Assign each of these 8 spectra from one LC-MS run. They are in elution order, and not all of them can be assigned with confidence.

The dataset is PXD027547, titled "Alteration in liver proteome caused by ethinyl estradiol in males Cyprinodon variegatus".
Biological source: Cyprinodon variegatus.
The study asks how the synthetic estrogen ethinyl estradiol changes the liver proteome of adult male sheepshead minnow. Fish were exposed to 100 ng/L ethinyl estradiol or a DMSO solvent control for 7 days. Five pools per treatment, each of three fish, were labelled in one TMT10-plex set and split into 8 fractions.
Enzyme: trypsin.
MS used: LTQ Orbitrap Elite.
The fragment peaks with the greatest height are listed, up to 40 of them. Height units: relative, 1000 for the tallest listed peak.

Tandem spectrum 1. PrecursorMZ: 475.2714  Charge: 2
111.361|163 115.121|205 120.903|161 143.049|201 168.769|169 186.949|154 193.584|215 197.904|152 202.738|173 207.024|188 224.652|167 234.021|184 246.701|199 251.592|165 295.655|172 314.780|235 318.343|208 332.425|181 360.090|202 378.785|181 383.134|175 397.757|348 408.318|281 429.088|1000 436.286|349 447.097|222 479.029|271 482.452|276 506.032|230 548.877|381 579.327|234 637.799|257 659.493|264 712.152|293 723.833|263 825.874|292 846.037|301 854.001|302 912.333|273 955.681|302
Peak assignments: none
Candidate: no peptide assigned

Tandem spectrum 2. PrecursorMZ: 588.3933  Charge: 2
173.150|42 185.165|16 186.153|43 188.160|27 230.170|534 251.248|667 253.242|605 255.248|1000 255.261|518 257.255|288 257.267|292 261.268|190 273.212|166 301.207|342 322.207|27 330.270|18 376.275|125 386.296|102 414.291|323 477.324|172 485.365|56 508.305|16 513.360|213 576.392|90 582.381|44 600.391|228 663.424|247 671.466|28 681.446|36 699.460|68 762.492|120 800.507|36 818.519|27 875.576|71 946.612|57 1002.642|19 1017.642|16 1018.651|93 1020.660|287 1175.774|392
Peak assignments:
376.275	y1+ +K[TMT6plex]
477.324	y2+ +T
576.392	y3+ +V
663.424	y4+ +S
762.492	y5+ +V
875.576	y6+ +L
301.207	b1+ +[TMT6plex]-A
414.291	b2+ +L
513.360	b3+ +V
600.391	b4+ +S
699.460	b5+ +V
800.507	b6+ +T
582.381	b4-H2O+
681.446	b5-H2O+
273.212	a1+
386.296	a2+
485.365	a3+
671.466	a5+
1175.774	prec+
230.170	intact tag
Candidate: [TMT6plex]-ALVSVTK[TMT6plex]
Match confidence: strong, 95%
Competing matches: none
From protein: Heat shock protein 90, alpha (cytosolic), class B member 1 (A0A3Q2DPU2)

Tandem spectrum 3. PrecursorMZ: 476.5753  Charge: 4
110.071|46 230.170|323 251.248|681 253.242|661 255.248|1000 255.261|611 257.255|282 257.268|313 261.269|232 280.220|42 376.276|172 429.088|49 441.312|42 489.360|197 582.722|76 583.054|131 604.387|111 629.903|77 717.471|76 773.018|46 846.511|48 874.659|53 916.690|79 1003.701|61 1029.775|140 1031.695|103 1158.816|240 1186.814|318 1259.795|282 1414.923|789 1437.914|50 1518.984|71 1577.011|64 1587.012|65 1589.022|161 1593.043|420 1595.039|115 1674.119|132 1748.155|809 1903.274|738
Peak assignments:
376.276	y1+ +K[TMT6plex]
489.360	y2+ +L
604.387	y3+ +D
717.471	y4+ +L
846.511	y5+ +E
1186.814	b4+
1414.923	b6+ +LD
916.690	a2+
1029.775	a3+
1158.816	a4+
1903.274	prec+
230.170	intact tag
Candidate: [TMT6plex]-K[TMT6plex]K[TMT6plex]LELDLK[TMT6plex]
Match confidence: strong, 95%
Competing matches: none
From protein: Myosin-9 (A0A3Q2DV74)

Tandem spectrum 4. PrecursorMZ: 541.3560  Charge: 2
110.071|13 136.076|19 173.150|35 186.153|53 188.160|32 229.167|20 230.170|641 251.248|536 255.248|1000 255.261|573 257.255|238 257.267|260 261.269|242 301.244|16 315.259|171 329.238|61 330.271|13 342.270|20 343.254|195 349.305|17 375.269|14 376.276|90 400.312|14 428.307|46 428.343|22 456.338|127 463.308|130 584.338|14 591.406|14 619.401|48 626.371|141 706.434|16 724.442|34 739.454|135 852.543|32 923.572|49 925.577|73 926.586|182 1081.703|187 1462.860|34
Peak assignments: none
Candidate: unknown

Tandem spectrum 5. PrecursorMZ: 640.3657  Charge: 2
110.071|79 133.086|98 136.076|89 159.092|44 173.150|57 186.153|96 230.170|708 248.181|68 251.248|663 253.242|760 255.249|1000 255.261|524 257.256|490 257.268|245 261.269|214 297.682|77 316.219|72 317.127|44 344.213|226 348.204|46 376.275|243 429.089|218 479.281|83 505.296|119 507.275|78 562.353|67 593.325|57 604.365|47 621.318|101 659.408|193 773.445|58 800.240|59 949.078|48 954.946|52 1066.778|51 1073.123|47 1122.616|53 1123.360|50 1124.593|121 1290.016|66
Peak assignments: none
Candidate: none found

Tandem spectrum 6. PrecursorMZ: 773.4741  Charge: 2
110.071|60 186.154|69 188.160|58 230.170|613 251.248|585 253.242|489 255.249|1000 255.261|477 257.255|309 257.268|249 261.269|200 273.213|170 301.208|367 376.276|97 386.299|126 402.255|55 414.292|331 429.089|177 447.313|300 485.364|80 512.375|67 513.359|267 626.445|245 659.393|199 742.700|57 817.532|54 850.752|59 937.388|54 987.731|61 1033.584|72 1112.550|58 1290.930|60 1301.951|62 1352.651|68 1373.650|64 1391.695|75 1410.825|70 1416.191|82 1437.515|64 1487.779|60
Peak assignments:
376.276	y1+ +K[TMT6plex]
447.313	y2+ +A
659.393	y4+ +PD
1033.584	y7+ +LFN
301.208	b1+ +[TMT6plex]-A
414.292	b2+ +I
513.359	b3+ +V
626.445	b4+ +L
273.213	a1+
386.299	a2+
485.364	a3+
230.170	intact tag
Candidate: [TMT6plex]-AIVLFNPDAK[TMT6plex]
Match confidence: strong, 95%
Competing matches: none

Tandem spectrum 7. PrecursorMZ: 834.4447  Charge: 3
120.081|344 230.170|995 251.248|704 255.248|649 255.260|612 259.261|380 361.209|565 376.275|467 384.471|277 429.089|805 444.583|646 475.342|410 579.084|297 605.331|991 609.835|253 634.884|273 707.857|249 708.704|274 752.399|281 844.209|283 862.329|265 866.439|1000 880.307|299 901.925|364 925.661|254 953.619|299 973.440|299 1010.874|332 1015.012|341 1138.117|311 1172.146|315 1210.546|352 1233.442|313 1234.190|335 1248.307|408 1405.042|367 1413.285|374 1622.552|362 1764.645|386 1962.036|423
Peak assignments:
376.275	y1+ +K[TMT6plex]
475.342	y2+ +V
361.209	b1+ +[TMT6plex]-M
605.331	b3+ +PF
752.399	b4+ +F
866.439	b5+ +N
120.081	imm. F
230.170	intact tag
Candidate: [TMT6plex]-MPFFNPAGTQTLTEFDVK[TMT6plex]
Match confidence: strong, 90%
Competing matches: none
From protein: Nuclear pore complex protein Nup85 (A0A3Q2FF12)

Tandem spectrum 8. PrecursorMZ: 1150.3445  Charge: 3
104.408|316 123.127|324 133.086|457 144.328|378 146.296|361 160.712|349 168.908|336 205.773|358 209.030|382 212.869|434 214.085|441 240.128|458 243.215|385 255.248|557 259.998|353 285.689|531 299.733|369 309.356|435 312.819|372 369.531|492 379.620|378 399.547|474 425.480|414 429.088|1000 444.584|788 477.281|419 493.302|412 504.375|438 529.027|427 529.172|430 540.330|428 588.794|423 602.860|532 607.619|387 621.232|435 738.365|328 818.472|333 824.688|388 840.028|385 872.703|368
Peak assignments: none
Candidate: no confident match